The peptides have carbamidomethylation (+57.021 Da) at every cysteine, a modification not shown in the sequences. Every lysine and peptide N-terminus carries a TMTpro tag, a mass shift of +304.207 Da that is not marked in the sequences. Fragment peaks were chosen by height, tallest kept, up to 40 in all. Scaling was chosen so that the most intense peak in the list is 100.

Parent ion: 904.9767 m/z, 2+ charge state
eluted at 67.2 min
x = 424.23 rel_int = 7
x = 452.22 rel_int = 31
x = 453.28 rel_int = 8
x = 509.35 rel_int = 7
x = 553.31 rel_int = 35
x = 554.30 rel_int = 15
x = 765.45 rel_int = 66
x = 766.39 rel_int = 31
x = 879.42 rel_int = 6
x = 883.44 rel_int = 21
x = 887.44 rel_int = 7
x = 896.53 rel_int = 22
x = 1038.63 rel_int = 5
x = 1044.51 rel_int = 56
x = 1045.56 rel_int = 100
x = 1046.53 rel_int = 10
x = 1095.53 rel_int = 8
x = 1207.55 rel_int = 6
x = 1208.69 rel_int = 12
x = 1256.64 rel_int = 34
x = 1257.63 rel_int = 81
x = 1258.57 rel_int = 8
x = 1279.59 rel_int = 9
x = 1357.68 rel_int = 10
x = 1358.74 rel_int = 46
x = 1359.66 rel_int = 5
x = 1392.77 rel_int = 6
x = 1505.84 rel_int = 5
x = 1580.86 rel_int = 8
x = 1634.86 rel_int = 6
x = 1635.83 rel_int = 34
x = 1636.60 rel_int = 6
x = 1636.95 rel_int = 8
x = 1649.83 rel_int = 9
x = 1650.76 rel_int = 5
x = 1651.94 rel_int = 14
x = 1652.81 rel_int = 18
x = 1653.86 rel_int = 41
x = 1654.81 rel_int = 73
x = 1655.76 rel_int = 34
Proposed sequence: FTPDGGSAGIALQDR [fairly high, 90%]
Backbone bonds with an ion: 6 of 14; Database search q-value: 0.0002; Precursor neutral mass: 1807.939 Da
Labelled peaks: 765.45 (b4), 1044.51 (y11), 553.31 (b2), 1256.64 (y13), 766.39 (b4 13C), 452.22 (b1), 554.30 (b2 13C), 1357.68 (y14), 453.28 (b1 13C), 424.23 (a1), 879.42 (b6), 1207.55 (b10), 1634.86 (b14)

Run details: Taxonomy: Streptomyces formicae. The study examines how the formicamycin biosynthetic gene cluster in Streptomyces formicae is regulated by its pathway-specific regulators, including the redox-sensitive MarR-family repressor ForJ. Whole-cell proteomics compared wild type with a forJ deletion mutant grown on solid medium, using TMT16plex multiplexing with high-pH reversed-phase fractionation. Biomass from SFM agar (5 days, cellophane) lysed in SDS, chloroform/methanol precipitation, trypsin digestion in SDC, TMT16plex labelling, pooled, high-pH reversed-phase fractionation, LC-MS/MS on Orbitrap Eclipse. Sample conditions: material: whole-cell biomass; medium: SFM agar; time: 5 days growth. The digestion used trypsin. Which instrument and fragmentation? Orbitrap Eclipse and CID. MS2 resolution: low (0.5 m/z tolerance).